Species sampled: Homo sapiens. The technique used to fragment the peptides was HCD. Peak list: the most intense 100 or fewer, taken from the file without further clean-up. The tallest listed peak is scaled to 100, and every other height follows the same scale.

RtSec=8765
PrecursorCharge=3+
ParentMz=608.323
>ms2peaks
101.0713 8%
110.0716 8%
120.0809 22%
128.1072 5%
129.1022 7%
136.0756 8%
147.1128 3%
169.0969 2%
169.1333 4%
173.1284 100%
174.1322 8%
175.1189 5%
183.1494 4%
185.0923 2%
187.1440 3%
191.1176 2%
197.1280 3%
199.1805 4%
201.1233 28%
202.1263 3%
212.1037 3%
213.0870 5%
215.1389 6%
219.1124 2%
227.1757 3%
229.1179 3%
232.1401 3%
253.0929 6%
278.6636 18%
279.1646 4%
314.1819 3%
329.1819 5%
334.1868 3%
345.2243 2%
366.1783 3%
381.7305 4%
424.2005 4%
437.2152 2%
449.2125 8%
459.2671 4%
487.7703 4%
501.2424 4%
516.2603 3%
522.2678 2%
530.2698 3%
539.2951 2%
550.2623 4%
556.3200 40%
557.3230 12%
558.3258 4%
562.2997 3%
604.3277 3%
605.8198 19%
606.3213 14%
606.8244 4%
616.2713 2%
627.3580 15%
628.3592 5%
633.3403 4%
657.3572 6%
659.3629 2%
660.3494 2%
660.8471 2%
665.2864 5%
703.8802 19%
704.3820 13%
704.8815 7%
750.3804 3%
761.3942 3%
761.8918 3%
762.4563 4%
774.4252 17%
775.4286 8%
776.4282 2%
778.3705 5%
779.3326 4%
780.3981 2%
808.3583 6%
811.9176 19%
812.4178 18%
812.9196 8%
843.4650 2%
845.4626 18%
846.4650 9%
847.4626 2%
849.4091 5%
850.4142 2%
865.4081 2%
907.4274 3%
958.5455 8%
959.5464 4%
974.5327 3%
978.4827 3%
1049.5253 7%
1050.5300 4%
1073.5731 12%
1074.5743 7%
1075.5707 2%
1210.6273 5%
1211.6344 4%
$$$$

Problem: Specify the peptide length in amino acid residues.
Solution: Length: 17 residues.

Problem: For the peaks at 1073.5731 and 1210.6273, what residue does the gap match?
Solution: The gap comes to 137.0542. The residue that fits is histidine (H), residue mass 137.0589.

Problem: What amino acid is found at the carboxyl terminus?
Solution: That is arginine (R).

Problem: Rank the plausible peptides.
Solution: TVTDPVHDIAFAPNLGR (prob. 0.99)

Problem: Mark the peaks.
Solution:
173.1284 → a2
556.3200 → y5
201.1233 → b2
120.0809 → imm F
703.8802 → y13^2+
811.9176 → y15^2+
605.8198 → y11^2+
812.4178 → y15^2+ 13C
845.4626 → y8
278.6636 → y5^2+
774.4252 → y7
627.3580 → y6
606.3213 → y11^2+ 13C
704.3820 → y13^2+ 13C
1073.5731 → y10
557.3230 → y5 13C
846.4650 → y8 13C
958.5455 → y9
110.0716 → imm H
174.1322 → a2 13C
812.9196 → y15^2+ 13C2
775.4286 → y7 13C
449.2125 → int. DPVH
1049.5253 → b10
1074.5743 → y10 13C
704.8815 → y13^2+ 13C2
253.0929 → int. HD
1210.6273 → y11
628.3592 → y6 13C
175.1189 → y1
213.0870 → int. DP
606.8244 → y11^2+ 13C2
558.3258 → y5 13C2
1050.5300 → b10 13C
1211.6344 → y11 13C
279.1646 → y5^2+ 13C
459.2671 → y4
959.5464 → y9 13C
169.1333 → int. PV-CO
424.2005 → b8-H2O^2+
562.2997 → int. PVHDI
750.3804 → b7
334.1868 → int. PVH
978.4827 → b9
197.1280 → int. PV
202.1263 → b2 13C
761.8918 → y14^2+ 13C
761.3942 → y14^2+
212.1037 → int. PN
229.1179 → int. DI
516.2603 → b10-H2O^2+
366.1783 → int. HDI
314.1819 → y6^2+
232.1401 → y2
1075.5707 → y10 13C2
191.1176 → int. AF-CO
345.2243 → y3
865.4081 → b8
169.0969 → int. AP
847.4626 → y8 13C2
185.0923 → int. DP-CO
539.2951 → y5-NH3
437.2152 → int. HDIA
776.4282 → y7 13C2
219.1124 → int. AF

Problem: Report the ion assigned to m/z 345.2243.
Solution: Peak at m/z 345.2243, assigned y3: the last 3 residues (LGR), charge 1+.

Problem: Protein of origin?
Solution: Nucleoporin SEH1 (SEH1L, Q96EE3), residues 217 to 233.

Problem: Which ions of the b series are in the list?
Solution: b2, b7, b8, b9 and b10.

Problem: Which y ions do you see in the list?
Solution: y1, y2, y3, y4, y5, y6, y7, y8, y9, y10, y11, y13, y14 and y15.